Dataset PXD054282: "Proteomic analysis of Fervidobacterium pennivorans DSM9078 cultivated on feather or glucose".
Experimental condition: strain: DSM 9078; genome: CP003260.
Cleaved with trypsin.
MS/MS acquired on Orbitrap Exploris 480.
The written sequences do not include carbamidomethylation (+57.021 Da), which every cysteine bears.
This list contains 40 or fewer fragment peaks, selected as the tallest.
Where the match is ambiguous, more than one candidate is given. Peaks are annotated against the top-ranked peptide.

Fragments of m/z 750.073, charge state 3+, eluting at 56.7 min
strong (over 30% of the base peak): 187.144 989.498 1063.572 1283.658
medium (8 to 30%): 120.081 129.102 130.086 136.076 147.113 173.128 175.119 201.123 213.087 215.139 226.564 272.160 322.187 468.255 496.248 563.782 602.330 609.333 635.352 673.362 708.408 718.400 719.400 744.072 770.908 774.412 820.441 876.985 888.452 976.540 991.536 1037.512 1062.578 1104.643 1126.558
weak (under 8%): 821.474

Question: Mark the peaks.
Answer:
173.128	a2
175.119	y1
201.123	b2
272.160	internal-LTG
468.255	a5
496.248	b5
563.782	y11^2
602.330	y6
609.333	b6
673.362	y7
708.408	b7
744.072	precursor-H2O^3
770.908	y15^2
774.412	y8
820.441	y16^2
876.985	y17^2
888.452	y9
989.498	y10
1104.643	b11-H2O
1126.558	y11

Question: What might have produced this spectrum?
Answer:
#1 SLTGHLVLSTLHTNTAAGAIDR (confidence 99%)

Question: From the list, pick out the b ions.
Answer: b2, b5, b6 and b7.

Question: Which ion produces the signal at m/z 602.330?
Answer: m/z 602.330 corresponds to y6, i.e. the last 6 residues (AGAIDR), charge 1+.

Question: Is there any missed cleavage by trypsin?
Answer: It has none.